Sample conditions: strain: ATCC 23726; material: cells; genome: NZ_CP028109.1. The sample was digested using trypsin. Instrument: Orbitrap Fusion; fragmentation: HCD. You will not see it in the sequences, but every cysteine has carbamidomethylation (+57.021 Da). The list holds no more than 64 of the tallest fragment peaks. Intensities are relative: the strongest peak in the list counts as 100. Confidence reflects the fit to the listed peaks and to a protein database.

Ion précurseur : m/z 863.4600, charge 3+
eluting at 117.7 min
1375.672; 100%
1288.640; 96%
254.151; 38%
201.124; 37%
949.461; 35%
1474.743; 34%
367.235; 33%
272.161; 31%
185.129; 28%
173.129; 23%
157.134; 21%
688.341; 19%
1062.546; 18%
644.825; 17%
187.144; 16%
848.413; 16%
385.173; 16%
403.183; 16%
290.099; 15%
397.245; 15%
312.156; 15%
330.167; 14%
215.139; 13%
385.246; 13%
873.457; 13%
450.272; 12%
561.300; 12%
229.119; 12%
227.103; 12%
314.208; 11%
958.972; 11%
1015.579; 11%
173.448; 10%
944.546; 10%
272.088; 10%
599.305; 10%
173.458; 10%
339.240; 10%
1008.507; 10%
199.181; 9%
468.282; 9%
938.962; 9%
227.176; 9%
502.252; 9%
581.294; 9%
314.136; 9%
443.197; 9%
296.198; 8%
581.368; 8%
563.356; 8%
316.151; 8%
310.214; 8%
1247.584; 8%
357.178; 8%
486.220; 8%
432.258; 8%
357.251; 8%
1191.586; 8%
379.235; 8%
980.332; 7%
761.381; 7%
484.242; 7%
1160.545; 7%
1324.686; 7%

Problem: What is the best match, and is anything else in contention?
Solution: {"ALSILTISDSLVSPEITSAEEREK": 0.99}

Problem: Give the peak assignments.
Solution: 157.134 is a2, 173.129 is int. LS-CO, 185.129 is b2, 187.144 is int. LT-CO, 199.181 is int. IL-CO, 201.124 is int. LS, 215.139 is int. LT, 227.103 is int. PE, 227.176 is int. IL, 254.151 is b3-H2O, 272.088 is int. SDS-H2O, 272.161 is b3, 290.099 is int. SDS, 296.198 is int. LSI-H2O, 314.136 is int. SPE, 314.208 is int. LSI, 316.151 is int. ISD, 357.251 is a4, 367.235 is b4-H2O, 385.246 is b4, 397.245 is int. LVSP, 403.183 is int. ISDS, 432.258 is y3, 561.300 is y4, 581.368 is b6-H2O, 599.305 is int. PEITSA, 644.825 is y11²⁺, 688.341 is y12²⁺, 761.381 is y6, 848.413 is y7, 938.962 is y17²⁺, 949.461 is y8, 1062.546 is y9, 1191.586 is y10, 1288.640 is y11, 1375.672 is y12, 1474.743 is y13

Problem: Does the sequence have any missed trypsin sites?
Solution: Yes, 1; the enzyme did not cut after R22.

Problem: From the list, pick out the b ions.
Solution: b2, b3 and b4.

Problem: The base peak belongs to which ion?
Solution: The peak at m/z 1375.672 is y12: the last 12 residues (SPEITSAEEREK), charge 1+.

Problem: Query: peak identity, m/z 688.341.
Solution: The annotation at m/z 688.341 is y12²⁺, which stands for the last 12 residues (SPEITSAEEREK), charge 2+.